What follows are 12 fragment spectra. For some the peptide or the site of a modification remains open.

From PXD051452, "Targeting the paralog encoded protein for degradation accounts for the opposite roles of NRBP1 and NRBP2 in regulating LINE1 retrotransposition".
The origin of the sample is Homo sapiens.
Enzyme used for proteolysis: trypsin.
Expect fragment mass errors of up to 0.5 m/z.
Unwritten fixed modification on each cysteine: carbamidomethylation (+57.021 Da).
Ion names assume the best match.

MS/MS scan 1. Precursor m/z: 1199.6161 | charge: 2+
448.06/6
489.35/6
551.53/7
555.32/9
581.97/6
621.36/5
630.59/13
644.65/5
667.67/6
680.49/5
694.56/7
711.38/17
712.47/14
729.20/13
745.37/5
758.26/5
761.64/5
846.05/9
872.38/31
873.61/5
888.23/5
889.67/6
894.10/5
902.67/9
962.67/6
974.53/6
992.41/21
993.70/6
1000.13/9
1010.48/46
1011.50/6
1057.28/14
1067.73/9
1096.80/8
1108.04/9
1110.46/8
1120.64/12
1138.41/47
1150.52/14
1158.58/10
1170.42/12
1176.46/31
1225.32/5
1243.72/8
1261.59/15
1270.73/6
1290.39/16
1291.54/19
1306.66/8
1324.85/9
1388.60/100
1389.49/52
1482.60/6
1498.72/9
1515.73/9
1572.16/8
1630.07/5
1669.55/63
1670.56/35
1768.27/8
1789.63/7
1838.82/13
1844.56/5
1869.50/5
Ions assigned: y8 872.38, y13 1291.54, y14 1388.60, y17 1669.55, b7 729.20, b10 1010.48, y7-17 758.26, b7-18 711.38, b10-18 992.41, a16 1498.72, precursor-98^2 1150.52, b10 isotope 1011.50, y14 isotope 1389.49, y17 isotope 1670.56
Best candidate: EGTLTQVPLAPPPPGAPPS(+79.97)PAPAR [0.70]; alternatively something else [0.30]
Observed mass: 2397.218 Da

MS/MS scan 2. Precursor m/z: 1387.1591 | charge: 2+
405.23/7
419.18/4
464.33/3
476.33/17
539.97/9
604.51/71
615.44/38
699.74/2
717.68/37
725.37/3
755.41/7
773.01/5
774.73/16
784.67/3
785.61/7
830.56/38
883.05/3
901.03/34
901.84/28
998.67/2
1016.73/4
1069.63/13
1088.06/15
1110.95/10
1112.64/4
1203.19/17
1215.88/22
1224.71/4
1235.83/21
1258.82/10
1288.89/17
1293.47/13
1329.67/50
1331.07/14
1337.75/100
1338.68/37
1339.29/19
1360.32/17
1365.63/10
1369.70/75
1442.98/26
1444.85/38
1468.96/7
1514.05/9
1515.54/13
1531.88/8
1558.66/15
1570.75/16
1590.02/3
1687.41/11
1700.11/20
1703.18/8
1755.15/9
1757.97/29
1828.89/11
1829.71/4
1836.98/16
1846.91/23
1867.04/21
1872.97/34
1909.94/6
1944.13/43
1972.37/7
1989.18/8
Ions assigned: y4 476.33, y5 604.51, y6 717.68, y7 830.56, y9 1016.73, y10 1088.06, y11 1215.88, y12 1329.67, y13 1442.98, y14 1570.75, y15 1700.11, y16 1828.89, y17 1989.18, b5 615.44, b7 785.61, b12 1444.85, b13 1558.66, b15 1757.97, b16 1872.97, b17 1944.13, y6-18 699.74, y9-18 998.67, y10-18 1069.63, y16 isotope 1829.71
Best candidate: (+42.01)-LQMEAGLCEEQLNQADALLQSDVR [0.90]
Calculated mass: 2772.3058 Da; Bonds covered: 15 of 23; Observed mass: 2772.304 Da

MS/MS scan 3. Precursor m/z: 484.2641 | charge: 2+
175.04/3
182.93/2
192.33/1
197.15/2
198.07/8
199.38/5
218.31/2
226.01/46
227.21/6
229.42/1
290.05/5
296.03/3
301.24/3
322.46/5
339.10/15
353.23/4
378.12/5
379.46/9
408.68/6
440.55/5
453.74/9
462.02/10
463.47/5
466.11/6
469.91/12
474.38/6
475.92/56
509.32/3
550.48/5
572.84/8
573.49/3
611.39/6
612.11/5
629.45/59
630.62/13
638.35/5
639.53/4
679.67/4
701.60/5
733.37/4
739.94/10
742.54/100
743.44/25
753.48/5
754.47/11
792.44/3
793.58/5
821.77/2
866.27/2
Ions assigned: y2 218.31, y7 629.45, y8 742.54, b2 226.01, b3 339.10, b6 550.48, y7-18 611.39, b3-17 322.46, b4-17 379.46, b8-17 733.37, a2 198.07, y7 isotope 630.62, y8 isotope 743.44
Best candidate: (+26.02)-AQLGGPEAAK [0.75]; alternatively something else [0.25]
Observed mass: 966.514 Da

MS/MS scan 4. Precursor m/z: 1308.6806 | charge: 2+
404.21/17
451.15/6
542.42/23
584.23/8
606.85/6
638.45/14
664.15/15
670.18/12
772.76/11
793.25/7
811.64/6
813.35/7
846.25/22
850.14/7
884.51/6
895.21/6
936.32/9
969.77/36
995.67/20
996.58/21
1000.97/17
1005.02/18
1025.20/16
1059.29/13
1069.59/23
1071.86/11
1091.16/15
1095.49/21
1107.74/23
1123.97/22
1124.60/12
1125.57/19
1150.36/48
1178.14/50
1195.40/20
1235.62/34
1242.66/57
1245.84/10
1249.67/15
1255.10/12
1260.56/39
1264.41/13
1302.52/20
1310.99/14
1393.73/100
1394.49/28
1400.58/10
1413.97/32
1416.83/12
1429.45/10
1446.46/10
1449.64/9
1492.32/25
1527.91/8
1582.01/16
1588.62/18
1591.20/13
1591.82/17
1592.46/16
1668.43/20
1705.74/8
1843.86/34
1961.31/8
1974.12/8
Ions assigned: y11 1150.36, y12 1249.67, y14 1393.73, y16 1591.82, b10 1025.20, b11 1124.60, b17 1668.43, b9-17 895.21, b15-17 1449.64, a9 884.51, a12 1195.40
Best candidate: AEVQNLGGE(+14.02)LVVSGVDSAM(+15.99)SLIQAAK [0.30]; alternatively something else [0.70]
Observed mass: 2615.347 Da

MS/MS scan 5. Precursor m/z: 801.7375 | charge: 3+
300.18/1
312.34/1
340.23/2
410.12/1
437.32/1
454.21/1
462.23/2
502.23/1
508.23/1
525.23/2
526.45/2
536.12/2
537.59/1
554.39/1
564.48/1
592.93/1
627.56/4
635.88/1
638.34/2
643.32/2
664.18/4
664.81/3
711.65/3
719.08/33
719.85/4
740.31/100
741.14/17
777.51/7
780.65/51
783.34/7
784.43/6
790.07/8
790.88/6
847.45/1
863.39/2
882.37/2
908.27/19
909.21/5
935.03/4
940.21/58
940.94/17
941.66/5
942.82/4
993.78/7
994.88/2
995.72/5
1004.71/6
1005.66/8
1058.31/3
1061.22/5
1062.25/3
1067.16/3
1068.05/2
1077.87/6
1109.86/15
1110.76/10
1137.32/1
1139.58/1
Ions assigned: y16^2 940.21, y17^2 1004.71, y18^2 1061.22, y19^2 1109.86, y19^3 740.31
Best candidate: GQPLEP(+15.99)KVYTM(+15.99)GPPREELSSR [0.35]; alternatively something else [0.65]
Observed mass: 2402.191 Da

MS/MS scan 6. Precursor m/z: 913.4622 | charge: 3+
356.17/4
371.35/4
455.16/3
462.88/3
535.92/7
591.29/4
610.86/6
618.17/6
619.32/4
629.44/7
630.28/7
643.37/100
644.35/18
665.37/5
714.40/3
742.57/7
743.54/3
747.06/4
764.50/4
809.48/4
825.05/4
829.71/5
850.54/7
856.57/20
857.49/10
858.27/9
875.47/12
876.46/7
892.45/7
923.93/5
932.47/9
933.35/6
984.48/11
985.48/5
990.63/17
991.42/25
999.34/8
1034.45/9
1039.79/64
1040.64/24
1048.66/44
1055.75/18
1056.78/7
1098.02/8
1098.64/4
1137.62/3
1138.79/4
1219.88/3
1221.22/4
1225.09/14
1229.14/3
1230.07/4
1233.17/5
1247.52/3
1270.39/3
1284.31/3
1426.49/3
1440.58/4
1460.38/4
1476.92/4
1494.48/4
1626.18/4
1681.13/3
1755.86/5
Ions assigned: y5 643.37, y6 742.57, y7 856.57, y8 984.48, y15^2 932.47, b5 665.37, b7 875.47, b16^2 999.34, b17^2 1048.66, b20^2 1225.09, b17-18^2 1039.79, y5 isotope 644.35, y6 isotope 743.54, b7 isotope 876.46, y8 isotope 985.48
Best candidate: EKPYFPIPEEYTFIQNVPLE(+14.02)DR [0.35]; alternatively something else [0.65]
Observed mass: 2737.365 Da

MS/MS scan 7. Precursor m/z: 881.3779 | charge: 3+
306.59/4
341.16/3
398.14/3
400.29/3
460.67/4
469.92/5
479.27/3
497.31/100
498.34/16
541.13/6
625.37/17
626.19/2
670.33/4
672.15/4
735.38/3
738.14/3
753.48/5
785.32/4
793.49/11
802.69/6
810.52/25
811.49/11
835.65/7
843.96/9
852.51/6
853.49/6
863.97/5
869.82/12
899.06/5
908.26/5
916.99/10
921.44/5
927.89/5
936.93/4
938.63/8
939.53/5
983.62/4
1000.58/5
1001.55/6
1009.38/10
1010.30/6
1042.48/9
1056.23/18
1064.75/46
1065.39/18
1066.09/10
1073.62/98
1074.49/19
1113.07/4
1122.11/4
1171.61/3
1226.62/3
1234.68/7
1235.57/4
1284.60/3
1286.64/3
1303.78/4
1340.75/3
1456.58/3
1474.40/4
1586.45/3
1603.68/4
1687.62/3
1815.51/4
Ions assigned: y3 400.29, y4 497.31, y5 625.37, y6 753.48, y7 810.52, y8 938.63, y8^2 469.92, y12 1340.75, b13^2 738.14, b14 1603.68, b14^2 802.69, b16^2 916.99, b18^2 1009.38, b19^2 1073.62, b20^2 1122.11, b22^2 1234.68, y4-18 479.27, y8-17 921.44, b4-18 398.14, b6-18 670.33, b7-18 785.32, b11-18 1284.60, b13-18 1456.58, b15-18^2 843.96, b18-18^2 1000.58, b19-18^2 1064.75, b20-18^2 1113.07, y7-17 or b14-18^2 793.49, y18^2 or b9-18 1042.48, y4 isotope 498.34, y5 isotope 626.19, y7 isotope 811.49, y8 isotope 939.53
Best candidate: EDGNE(+14.02)EDKENQGDETQGQQPPQR [0.70]; alternatively E(+14.02)DGNEEDKENQGDETQGQQPPQR [0.10]; alternatively something else [0.20]
Observed mass: 2641.112 Da

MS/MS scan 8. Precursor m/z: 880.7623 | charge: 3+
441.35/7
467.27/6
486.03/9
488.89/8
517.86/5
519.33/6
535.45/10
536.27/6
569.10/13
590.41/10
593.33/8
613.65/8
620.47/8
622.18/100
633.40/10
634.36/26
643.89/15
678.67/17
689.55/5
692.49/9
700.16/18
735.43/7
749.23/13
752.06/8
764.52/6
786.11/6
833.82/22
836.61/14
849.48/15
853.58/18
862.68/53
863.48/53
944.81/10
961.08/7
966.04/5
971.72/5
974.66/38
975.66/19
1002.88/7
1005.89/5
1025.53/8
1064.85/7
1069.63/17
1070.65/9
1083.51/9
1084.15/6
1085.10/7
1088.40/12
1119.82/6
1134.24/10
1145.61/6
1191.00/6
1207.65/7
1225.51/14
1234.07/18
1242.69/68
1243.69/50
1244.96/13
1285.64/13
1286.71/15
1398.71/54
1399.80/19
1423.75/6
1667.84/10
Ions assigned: y4 593.33, y5 692.49, y8 974.66, y10 1145.61, y11 1242.69, y11^2 622.18, y12^2 678.67, b9^2 486.03, b10 1069.63, b10^2 535.45, b12 1285.64, b13 1398.71, b13^2 700.16, b16^2 833.82, b23^2 1234.07, y16-18^2 862.68, b12-18^2 634.36, b19-18^2 966.04, y8 isotope 975.66, b10 isotope 1070.65, y11 isotope 1243.69, b13 isotope 1399.80
Best candidate: HGLEVSEM(+15.99)AVSELPGNPNAVW(+31.99)TVR [0.85]; alternatively something else [0.15]
Calculated mass: 2639.2650 Da; Bonds covered: 9 of 23; Observed mass: 2639.265 Da

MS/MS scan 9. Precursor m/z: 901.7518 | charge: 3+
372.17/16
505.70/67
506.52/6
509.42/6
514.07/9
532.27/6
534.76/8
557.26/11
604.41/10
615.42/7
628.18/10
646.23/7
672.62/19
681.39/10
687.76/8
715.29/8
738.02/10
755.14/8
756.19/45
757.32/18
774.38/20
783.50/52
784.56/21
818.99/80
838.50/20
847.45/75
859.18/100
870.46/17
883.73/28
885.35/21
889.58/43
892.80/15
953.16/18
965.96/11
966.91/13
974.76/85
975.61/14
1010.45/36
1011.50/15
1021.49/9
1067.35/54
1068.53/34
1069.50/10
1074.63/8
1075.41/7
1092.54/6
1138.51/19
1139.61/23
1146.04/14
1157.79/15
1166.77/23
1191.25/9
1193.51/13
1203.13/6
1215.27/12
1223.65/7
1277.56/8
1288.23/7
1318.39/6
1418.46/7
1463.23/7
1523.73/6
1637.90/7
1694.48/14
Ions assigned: y4 372.17, y6 557.26, y11 1010.45, y11^2 505.70, y13 1138.51, y20^2 889.58, y22^2 974.76, y25^2 1146.04, y26^2 1203.13, y28^2 1288.23, y28^3 859.18, b13 1193.51, b14^2 646.23, b15^2 681.39, b16 1418.46, b17^2 783.50, b18^2 818.99, b19^2 847.45, b26^2 1166.77, b27^2 1215.27, b17-18^2 774.38, b19-18^2 838.50, b8 or y17^2 756.19, y12 or y24^2 1067.35, y11 isotope 1011.50
Best candidate: GAP(+15.99)GDRGEP(+15.99)GPP(+15.99)GPAGFAGPP(+15.99)GADGQPGAK [0.65]; alternatively GAP(+15.99)GDRGEP(+15.99)GP(+15.99)PGPAGFAGPP(+15.99)GADGQPGAK [0.05]; alternatively something else [0.30]
Observed mass: 2702.234 Da

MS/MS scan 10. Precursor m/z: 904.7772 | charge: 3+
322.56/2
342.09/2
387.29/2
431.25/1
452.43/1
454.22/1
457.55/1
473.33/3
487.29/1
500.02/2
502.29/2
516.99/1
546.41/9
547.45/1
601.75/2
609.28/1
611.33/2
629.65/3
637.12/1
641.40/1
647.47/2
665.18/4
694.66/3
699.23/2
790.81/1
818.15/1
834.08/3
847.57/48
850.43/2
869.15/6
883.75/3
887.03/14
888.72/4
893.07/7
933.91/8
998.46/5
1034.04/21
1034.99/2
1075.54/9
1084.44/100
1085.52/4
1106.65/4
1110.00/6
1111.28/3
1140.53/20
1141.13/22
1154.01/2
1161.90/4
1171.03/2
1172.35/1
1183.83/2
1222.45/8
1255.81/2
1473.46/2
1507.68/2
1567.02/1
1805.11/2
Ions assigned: y5 694.66, y13 1567.02, y15^2 869.15, y16^2 933.91, y17^2 998.46, y19^2 1084.44, y20^2 1140.53, y21^2 1222.45, b5 546.41, b6 647.47, b8 847.57, b21^2 1161.90, b5 isotope 547.45
Best candidate: DGPYITAEEAVAVYTTTVHW(+3.99)LESR [0.35]; alternatively something else [0.65]
Observed mass: 2711.310 Da

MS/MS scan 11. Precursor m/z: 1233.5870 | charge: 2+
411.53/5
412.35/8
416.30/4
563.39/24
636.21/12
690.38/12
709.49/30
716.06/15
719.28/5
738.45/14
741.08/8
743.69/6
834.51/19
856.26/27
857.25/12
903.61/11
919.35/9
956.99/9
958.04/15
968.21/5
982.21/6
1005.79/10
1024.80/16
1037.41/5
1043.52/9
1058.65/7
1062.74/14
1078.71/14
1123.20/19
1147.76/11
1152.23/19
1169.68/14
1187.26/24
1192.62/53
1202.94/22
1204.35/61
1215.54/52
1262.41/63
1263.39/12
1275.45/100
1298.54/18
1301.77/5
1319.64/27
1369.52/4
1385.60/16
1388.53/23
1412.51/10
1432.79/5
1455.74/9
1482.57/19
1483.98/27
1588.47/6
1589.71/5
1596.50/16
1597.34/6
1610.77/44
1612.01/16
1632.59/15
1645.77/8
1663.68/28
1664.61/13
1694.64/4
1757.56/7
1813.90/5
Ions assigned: y6 709.49, y7 856.26, y10 1204.35, y11 1275.45, y12 1388.53, y14 1663.68, y20^2 1169.68, b12 1262.41, b13 1319.64, b14 1482.57, b15 1610.77, b16 1757.56, y10-17 1187.26, y13-18 1588.47, y14-18 1645.77, b13-18 1301.77, y7 isotope 857.25, b12 isotope 1263.39, y14 isotope 1664.61
Best candidate: GALVLGYEGW(+31.99)LAGYQM(+15.99)NFETAK [0.40]; alternatively something else [0.60]
Observed mass: 2465.159 Da

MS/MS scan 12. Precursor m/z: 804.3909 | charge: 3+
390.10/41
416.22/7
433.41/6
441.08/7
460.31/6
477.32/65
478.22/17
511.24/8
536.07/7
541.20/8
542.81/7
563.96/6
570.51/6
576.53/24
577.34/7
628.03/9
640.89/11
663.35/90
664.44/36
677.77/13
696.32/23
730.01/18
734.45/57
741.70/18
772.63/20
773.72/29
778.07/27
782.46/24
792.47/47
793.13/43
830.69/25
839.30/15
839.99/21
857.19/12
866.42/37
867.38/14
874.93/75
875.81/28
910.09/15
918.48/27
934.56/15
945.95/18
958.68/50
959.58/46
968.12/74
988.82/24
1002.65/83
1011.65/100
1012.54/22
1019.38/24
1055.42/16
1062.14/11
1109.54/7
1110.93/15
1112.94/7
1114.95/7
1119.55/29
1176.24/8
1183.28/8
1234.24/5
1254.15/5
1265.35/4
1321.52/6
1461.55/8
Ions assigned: y3 390.10, y4 477.32, y6 663.35, y7 734.45, y9 934.56, y10^2 511.24, y19^2 1019.38, b15^2 839.30, b16^2 874.93, b17^2 918.48, b18^2 968.12, b19^2 1011.65, b20^2 1055.42, y4-17 460.31, b15-18^2 830.69, b19-18^2 1002.65, y4 isotope 478.22, y6 isotope 664.44
Best candidate: ALW(+3.99)ENGTYQHSVSSLASVSSQR [0.35]; alternatively something else [0.65]
Observed mass: 2410.151 Da